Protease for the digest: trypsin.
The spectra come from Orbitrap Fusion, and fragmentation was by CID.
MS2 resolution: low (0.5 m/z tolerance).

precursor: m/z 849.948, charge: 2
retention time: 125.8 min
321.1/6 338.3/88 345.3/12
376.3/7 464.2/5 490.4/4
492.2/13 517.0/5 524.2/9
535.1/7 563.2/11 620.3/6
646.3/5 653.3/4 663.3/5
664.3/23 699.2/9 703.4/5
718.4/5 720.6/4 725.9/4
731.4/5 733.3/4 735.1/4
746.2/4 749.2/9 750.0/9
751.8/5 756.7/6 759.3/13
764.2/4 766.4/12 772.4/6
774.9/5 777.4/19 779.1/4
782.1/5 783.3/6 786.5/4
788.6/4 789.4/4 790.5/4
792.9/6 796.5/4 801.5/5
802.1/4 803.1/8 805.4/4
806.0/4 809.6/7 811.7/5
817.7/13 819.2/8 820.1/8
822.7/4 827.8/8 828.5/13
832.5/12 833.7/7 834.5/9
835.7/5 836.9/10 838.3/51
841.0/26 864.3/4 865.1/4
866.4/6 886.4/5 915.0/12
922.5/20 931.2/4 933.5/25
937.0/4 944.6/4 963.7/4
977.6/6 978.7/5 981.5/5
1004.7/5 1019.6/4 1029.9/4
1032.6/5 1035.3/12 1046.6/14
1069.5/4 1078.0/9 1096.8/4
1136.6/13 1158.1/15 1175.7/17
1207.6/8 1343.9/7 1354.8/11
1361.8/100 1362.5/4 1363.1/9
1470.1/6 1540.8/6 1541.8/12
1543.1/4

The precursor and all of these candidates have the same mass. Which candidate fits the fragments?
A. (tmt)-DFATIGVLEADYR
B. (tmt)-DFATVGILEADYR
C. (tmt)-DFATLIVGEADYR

(A)
Matched b and y ions: 20 for A, 17 for B and 17 for C.

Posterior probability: 0.99
Annotation: {"321.1": "y(2)-NH3+", "338.3": "y(2)+", "345.3": "b(1)+", "464.2": "a(2)+", "492.2": "b(2)+", "524.2": "y(4)+", "563.2": "b(3)+", "646.3": "b(4)-H2O+", "653.3": "y(5)+", "664.3": "b(4)+", "759.3": "b(5)-H2O+", "766.4": "y(6)+", "777.4": "b(5)+", "834.5": "b(6)+", "835.7": "b(6)+ isotope", "841.0": "parent-H2O++", "922.5": "y(8)+", "933.5": "b(7)+", "1035.3": "y(9)+", "1046.6": "b(8)+", "1136.6": "y(10)+", "1175.7": "b(9)+", "1207.6": "y(11)+", "1354.8": "y(12)+", "1361.8": "b(11)+"}